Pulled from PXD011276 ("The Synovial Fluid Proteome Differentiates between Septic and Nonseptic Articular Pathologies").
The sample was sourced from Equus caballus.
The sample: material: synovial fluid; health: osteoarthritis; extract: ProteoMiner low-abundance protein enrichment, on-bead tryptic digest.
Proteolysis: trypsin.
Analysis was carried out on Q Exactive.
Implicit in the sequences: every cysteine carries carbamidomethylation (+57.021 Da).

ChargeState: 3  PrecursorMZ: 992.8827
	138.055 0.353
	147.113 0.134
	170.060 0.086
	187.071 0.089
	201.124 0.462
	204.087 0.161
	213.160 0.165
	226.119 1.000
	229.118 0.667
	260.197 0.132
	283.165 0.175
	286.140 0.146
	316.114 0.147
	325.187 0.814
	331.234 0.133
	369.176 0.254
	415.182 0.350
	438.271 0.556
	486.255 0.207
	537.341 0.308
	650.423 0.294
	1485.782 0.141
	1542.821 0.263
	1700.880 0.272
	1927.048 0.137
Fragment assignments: y1 at 147.113; y2 at 260.197; y3 at 331.234; y14 at 1485.782; y15 at 1542.821; y17 at 1700.880; y19 at 1927.048; b2 at 229.118; b4 at 415.182; a2 at 201.124; int(AGP) at 226.119; int(EGV) at 286.140; int(EEG) at 316.114; int(VPQ) at 325.187; int(PQVL) at 438.271; int(PQVLV) at 537.341; int(PQVLVL) at 650.423
Top hit: VEEGVPQVLVLISAGPSSDEIRDGVVALK
Reliability: 90%
Error: +2.8 ppm
Source protein: Collagen alpha-3(VI) chain (COL6A3, A0A5F5PTP6)
Neutral mass: 2975.626 Da